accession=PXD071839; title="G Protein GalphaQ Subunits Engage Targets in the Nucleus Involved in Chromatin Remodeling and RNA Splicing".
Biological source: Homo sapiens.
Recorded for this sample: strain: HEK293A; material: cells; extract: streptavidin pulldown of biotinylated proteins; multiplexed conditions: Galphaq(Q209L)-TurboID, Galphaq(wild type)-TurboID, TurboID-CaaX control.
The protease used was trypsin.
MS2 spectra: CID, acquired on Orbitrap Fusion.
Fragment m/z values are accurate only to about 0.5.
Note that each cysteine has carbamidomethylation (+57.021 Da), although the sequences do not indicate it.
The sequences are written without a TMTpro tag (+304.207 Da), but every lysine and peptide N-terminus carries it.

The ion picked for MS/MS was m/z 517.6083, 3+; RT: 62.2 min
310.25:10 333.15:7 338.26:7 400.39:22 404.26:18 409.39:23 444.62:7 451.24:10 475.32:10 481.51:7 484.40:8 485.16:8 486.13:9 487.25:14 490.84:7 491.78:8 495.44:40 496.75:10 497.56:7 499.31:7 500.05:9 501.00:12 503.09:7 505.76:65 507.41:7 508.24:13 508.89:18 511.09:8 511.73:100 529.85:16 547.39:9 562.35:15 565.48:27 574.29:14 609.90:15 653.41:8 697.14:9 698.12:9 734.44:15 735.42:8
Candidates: {"VESGGPGTSAASAR": "highly likely"}
Modified residues: only the fixed ones; Theoretical neutral mass: 1549.8021 Da; Bonds covered: 6 of 13; Taxon: Homo sapiens; Order not fixed by the main ion series: V1-G5, P6-T8, A13-R14
Assignments:
mz,ion
511.73,parent-H2O^3+
495.44,b8^2+
565.48,b10-H2O^2+ or y13-H2O^2+
409.39,y9^2+
404.26,y4
529.85,b9-H2O^2+
562.35,y6
734.44,b5
609.90,b11^2+
574.29,y13^2+ or b10^2+
475.32,y5
653.41,b12^2+
735.42,b5 isotope
333.15,y3